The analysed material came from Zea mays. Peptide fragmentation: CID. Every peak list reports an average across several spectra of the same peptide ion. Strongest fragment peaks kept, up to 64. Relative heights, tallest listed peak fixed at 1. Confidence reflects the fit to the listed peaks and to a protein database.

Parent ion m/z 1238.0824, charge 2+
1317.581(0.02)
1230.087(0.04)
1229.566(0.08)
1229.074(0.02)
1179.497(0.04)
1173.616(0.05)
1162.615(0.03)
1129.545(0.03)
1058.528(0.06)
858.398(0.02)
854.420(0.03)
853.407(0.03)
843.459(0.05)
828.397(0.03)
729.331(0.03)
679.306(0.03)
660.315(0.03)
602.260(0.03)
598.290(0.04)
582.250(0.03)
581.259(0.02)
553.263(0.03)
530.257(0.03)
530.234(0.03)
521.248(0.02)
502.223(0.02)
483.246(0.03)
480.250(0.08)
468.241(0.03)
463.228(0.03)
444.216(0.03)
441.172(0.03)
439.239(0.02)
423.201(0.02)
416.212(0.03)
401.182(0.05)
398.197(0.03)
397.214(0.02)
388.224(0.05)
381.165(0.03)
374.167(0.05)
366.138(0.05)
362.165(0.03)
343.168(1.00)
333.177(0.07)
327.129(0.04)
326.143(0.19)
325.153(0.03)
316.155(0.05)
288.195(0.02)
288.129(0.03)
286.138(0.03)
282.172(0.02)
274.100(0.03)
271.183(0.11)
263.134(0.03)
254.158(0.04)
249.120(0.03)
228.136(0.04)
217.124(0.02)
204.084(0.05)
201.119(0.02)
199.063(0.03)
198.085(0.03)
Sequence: RADPASPYTVAQ[Deamidated]YNSPFEFTGR
Confidence: 0.50
Other candidates: RADPASPYTVAQYN[Deamidated]SPFEFTGR, probability 0.40
Localization is not certain.
Assignments, assuming the first:
- 201.119: internal TV
- 249.120: internal FT
- 316.155: y3-NH3
- 325.153: b3-H2O
- 326.143: b3-NH3
- 343.168: b3
- 362.165: internal PYT
- 374.167: internal PFE
- 463.228: y4-NH3
- 480.250: y4
- 581.259: b6-NH3
- 598.290: b6
- 679.306: internal PFEFTG
- 853.407: y7
- 854.420: y7 isotope
- 858.398: b8
- 1129.545: b11
- 1229.074: parent-H2O++
- 1229.566: parent-NH3++
- 1230.087: parent-NH3++ isotope